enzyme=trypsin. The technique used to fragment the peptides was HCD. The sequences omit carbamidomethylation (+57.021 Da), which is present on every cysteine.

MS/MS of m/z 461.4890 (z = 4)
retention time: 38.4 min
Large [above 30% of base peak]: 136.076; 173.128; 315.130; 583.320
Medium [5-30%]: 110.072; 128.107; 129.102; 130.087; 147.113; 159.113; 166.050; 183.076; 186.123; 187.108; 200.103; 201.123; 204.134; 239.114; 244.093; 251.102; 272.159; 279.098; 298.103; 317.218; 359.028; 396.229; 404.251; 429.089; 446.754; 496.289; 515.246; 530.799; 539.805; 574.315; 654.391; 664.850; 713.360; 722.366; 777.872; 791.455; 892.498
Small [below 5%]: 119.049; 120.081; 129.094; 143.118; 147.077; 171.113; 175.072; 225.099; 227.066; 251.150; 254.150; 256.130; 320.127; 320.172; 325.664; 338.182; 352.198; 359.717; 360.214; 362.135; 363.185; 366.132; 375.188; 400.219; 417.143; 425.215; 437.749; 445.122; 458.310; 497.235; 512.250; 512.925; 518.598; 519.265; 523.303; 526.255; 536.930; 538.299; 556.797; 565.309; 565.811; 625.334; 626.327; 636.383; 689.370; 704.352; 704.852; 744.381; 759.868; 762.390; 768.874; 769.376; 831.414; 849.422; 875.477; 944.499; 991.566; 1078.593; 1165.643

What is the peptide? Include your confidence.
TVAQN[Deamidated]YSSVTHLHSIGK
Confidence in the match: very high
Alternatives: none found

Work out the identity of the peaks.
m/z 110.072: immonium H
m/z 129.102: y1-H2O
m/z 130.087: y1-NH3
m/z 136.076: immonium Y
m/z 143.118: int. VA-CO
m/z 147.077: int. SS-CO
m/z 147.113: y1
m/z 159.113: y3²⁺
m/z 171.113: int. VA
m/z 173.128: a2
m/z 175.072: int. SS
m/z 186.123: y2-H2O
m/z 187.108: y2-NH3
m/z 200.103: int. AQ
m/z 201.123: b2
m/z 204.134: y2
m/z 225.099: int. HS
m/z 239.114: int. TH
m/z 244.093: int. QN[Deamidated]
m/z 251.102: int. YS
m/z 251.150: int. HL
m/z 254.150: b3-H2O
m/z 272.159: b3
m/z 279.098: int. N[Deamidated]Y
m/z 315.130: int. AQN[Deamidated]
m/z 317.218: y3
m/z 320.172: int. VTH-H2O
m/z 338.182: int. VTH
m/z 352.198: int. THL
m/z 366.132: int. N[Deamidated]YS
m/z 375.188: int. SSVT
m/z 396.229: y7²⁺
m/z 400.219: b4
m/z 404.251: y4
m/z 425.215: int. SVTH
m/z 437.749: y8-H2O²⁺
m/z 446.754: y8²⁺
m/z 496.289: y9²⁺
m/z 497.235: b5-H2O
m/z 515.246: b5
m/z 523.303: y5-H2O
m/z 530.799: y10-H2O²⁺
m/z 539.805: y10²⁺
m/z 574.315: y11-H2O²⁺
m/z 583.320: y11²⁺
m/z 636.383: y6-H2O
m/z 654.391: y6
m/z 664.850: y12²⁺
m/z 713.360: y13-H2O²⁺
m/z 722.366: y13²⁺
m/z 791.455: y7
m/z 875.477: y8-NH3
m/z 892.498: y8
m/z 991.566: y9
m/z 1078.593: y10
m/z 1165.643: y11